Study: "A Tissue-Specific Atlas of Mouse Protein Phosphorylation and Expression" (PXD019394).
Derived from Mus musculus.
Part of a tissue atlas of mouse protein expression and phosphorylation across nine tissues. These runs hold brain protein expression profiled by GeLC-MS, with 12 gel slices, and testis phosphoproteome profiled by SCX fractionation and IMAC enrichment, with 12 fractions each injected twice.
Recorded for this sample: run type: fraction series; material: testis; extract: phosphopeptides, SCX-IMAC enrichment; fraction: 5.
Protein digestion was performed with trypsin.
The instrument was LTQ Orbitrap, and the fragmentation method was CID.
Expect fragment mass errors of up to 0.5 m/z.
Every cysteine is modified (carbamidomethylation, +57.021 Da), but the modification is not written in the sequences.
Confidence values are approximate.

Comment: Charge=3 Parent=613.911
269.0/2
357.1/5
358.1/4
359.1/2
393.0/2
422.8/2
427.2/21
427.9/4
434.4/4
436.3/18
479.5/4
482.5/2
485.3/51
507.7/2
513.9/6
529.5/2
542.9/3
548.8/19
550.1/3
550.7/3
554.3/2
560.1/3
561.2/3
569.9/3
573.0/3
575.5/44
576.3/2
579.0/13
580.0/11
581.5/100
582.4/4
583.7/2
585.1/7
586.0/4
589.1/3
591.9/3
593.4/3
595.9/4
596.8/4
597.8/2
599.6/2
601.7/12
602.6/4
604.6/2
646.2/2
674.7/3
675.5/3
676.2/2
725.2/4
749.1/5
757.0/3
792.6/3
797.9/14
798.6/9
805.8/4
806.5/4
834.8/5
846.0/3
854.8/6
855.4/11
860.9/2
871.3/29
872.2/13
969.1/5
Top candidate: MNFVHIEPSFES[+79.9663]S[+79.9663]R (prob. 0.70) or MNFVHIEPS[+79.9663]FESS[+79.9663]R (prob. 0.15) or MNFVHIEPS[+79.9663]FES[+79.9663]SR (prob. 0.15)
Localization is not certain.
Source protein: HORMA domain-containing protein 2 (Hormad2, Q5SQP1) | Residues: 276-289 | Observed mass: 1838.711 Da
Peak identities under the best match: 427.2 b7-H2O++, 436.3 b7++ or y7-H3PO4++, 485.3 y7++, 581.5 p-H3PO4+++, 601.7 b10++, 674.7 y10++, 797.9 y12++, 805.8 y13-H3PO4++, 854.8 y13++, 871.3 b7, 969.1 y7